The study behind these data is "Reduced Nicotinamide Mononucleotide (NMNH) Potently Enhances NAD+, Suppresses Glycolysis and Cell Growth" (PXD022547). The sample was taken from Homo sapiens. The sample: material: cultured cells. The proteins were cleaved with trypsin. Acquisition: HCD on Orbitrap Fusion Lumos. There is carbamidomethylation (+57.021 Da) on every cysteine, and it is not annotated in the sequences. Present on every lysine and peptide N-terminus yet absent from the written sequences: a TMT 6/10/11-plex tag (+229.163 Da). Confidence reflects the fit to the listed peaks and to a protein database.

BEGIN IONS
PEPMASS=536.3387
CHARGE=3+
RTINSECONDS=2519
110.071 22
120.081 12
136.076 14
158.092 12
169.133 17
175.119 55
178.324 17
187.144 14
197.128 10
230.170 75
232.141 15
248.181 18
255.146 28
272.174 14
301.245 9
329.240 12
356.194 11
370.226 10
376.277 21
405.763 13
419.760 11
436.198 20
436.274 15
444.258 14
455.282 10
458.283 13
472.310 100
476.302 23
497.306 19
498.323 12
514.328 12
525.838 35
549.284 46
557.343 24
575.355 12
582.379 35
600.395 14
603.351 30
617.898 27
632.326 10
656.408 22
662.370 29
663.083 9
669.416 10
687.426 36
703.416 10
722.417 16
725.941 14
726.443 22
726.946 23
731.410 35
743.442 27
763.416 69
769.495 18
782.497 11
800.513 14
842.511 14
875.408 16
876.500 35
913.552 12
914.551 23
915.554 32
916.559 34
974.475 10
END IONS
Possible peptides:
1. GRAPQVLVLAPTR - 98%
Mods: only the fixed ones
Calculated monoisotopic mass: 1605.9881 Da
Share of listed intensity explained: 29%
Taxon: Homo sapiens
Neutral mass: 1605.994 Da
Assignments:
175.12  y(1)
444.26  y(4)
557.34  y(5)
656.41  y(6)
769.50  y(7)
514.33  b(3)
370.23  b(5)++
419.76  b(6)++
476.30  b(7)++
525.84  b(8)++
582.38  b(9)++
617.90  b(10)++
158.09  y(1)-NH3
356.19  y(3)-NH3
497.31  b(3)-NH3
722.42  b(5)-NH3
230.17  whole tag
Probably mixed in: VATVSLPR, 2+, precursor 536.34. Ions: y(2) 272.17, b(4) 600.40, b(5) 687.43, y(7) 743.44, b(6) 800.51